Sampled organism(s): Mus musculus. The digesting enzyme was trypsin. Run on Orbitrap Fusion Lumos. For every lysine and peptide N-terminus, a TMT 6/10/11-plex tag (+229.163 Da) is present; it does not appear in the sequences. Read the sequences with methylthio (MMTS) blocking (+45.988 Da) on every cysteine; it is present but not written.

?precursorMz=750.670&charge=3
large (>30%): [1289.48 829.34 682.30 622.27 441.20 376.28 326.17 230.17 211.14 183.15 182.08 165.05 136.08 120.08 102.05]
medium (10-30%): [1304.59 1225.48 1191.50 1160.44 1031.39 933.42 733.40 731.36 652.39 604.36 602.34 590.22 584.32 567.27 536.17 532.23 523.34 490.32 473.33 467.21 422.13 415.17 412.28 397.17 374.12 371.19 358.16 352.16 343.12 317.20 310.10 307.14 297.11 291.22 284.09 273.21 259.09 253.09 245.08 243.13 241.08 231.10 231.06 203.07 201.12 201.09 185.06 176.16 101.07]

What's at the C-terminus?
Tyrosine, symbol Y.

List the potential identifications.
S(+79.97)LGDM(+15.99)SDEELLLPIDDY
How sure: 0.99

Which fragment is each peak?
102.05 imm. E, 136.08 imm. Y, 182.08 y1, 230.17 tag ion, 297.11 y2, 326.17 int(PID), 374.12 int(DEE), 397.17 b1, 412.28 b2-H3PO4, 441.20 int(PIDD), 567.27 b3, 584.32 b4-H3PO4, 622.27 y5, 682.30 b4, 731.36 b5-H3PO4, 829.34 b5, 933.42 b7-H3PO4, 1031.39 b7, 1160.44 b8, 1191.50 b9-H3PO4, 1225.48 b9-CH4SO, 1289.48 b9, 1304.59 b10-H3PO4

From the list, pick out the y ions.
y1, y2 and y5.